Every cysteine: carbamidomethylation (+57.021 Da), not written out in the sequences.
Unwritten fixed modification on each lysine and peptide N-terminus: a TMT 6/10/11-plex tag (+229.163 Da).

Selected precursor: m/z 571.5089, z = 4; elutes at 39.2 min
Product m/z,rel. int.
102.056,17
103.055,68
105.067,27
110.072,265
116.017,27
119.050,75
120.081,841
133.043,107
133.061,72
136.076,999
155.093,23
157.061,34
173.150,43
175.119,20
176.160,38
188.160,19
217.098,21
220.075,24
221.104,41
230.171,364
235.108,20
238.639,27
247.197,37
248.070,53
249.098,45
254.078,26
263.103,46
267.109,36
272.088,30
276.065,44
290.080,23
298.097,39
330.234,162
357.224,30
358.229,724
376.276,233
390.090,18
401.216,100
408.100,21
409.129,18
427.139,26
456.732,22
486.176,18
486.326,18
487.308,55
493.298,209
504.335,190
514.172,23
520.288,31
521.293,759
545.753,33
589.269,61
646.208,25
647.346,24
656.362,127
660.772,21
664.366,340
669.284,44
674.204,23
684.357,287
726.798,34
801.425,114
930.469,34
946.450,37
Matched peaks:
376.276	y1
504.335	y2
664.366	y3
801.425	y4
401.216	y4²⁺
930.469	y5
545.753	y6²⁺
589.269	y7²⁺
669.284	y8²⁺
726.798	y9²⁺
358.229	b1
521.293	b2
684.357	b3
946.450	b5
486.326	y2-H2O
487.308	y2-NH3
647.346	y3-NH3
456.732	y5-H2O²⁺
660.772	y8-NH3²⁺
330.234	a1
493.298	a2
656.362	a3
220.075	int. CS-CO
235.108	int. FD-CO
248.070	int. CS
249.098	int. EH-H2O
263.103	int. FD
267.109	int. EH
276.065	int. DC
290.080	int. CE
298.097	int. HC
390.090	int. CSC-H2O
408.100	int. CSC
409.129	int. CEH-H2O
427.139	int. CEH
514.172	int. SCEH
102.056	imm. E
110.072	imm. H
120.081	imm. F
133.043	imm. C(cam)
136.076	imm. Y
230.171	intact tag
Rank 1: QYYFDCSCEHCQK
Conf.: 99%
Chemical formula: C92[13C]8H145N23[15N]2O30S3
Intensity explained: 90%
Source protein: Histone-lysine N-methyltransferase Smyd1 (Smyd1, P97443)
Position in protein: 269-281
Species: Mus musculus
Precursor neutral mass: 2282.006 Da
Residues whose order the peaks leave open: none

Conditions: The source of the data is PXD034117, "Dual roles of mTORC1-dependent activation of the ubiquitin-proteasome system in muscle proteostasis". Organism(s): Mus musculus. Recorded for this sample: material: skeletal muscle. The protease used was trypsin. Data were collected on Q Exactive HF.